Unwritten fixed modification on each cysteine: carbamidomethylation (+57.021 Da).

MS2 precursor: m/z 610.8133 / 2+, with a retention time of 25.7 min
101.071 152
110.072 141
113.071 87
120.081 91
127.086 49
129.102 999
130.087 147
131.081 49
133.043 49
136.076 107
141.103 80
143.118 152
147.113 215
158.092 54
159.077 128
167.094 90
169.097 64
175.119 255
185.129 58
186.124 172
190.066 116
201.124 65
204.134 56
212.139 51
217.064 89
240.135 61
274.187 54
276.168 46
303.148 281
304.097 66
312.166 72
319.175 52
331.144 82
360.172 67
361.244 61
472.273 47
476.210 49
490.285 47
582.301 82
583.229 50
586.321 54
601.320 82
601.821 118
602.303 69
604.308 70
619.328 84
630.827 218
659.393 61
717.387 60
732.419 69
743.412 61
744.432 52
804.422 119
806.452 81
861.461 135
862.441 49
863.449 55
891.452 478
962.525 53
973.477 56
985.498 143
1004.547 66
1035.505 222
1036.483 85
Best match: unassigned
Precursor neutral mass: 1219.612 Da

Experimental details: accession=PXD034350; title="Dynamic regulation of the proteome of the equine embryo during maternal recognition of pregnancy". Sampled organism(s): Equus caballus. Experimental condition: material: embryo (conceptus). The digest was prepared with trypsin. Tandem mass spectra were obtained on Q Exactive HF by means of HCD fragmentation.